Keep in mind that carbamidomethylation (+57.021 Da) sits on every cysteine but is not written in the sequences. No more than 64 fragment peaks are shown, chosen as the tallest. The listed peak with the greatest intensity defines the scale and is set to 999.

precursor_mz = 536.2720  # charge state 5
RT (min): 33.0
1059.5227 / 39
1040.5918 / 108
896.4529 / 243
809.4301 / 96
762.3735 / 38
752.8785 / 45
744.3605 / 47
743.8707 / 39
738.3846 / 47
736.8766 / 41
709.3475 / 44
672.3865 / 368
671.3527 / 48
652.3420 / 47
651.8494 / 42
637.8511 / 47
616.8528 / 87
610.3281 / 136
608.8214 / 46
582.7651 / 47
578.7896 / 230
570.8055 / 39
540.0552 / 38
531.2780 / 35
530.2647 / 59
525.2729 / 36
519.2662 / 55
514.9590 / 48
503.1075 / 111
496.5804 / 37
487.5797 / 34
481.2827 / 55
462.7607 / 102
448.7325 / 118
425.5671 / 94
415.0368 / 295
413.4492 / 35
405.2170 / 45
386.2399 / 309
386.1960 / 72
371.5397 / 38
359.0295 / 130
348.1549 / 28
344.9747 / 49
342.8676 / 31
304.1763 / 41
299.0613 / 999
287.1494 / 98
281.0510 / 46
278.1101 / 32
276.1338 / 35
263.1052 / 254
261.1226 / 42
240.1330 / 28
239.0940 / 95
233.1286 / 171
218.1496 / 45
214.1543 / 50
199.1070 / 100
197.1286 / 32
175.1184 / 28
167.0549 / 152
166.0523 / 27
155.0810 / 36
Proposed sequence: QIHM(ox)VHKPGLYNSPYSAQSHPAAK
ID confidence: 90%
Mods: oxidation on M4
Error: +0.2 ppm
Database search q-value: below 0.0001
From protein: Sorbin and SH3 domain-containing protein 2 (Sorbs2, Q3UTJ2)
Protein positions: 204-227
Species: Mus musculus
Order not shown by the fragments: Q1-H6, K7-S13, S19-H20, P21-A22, A23-K24
Identified fragments: 214.15 is a2+, 218.15 is y2+, 240.13 is int PAA, 348.15 is int SPY, 386.20 is y11+++, 386.24 is y4+, 405.22 is y8++, 448.73 is y9++, 530.26 is y10++, 570.81 is b10-NH3++, 578.79 is y11++, 610.33 is y6+, 651.85 is b11-H2O++, 709.35 is b12-NH3++, 738.38 is y7+, 744.36 is b6-H2O+, 752.88 is b13-NH3++, 762.37 is b6+, 809.43 is y8+, 896.45 is y9+, 1059.52 is y10+

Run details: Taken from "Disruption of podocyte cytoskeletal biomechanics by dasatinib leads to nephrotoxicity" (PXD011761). Source species: Mus musculus. Conditions of this sample: strain: conditionally immortalized mouse podocyte line; material: differentiated podocytes (cultured cells); treatment: dasatinib; dose: 2 µM; time: 1 h treatment; extract: phosphotyrosine immunoprecipitation, in-gel trypsin digest. Protein cleavage by trypsin. Data acquired on Q Exactive.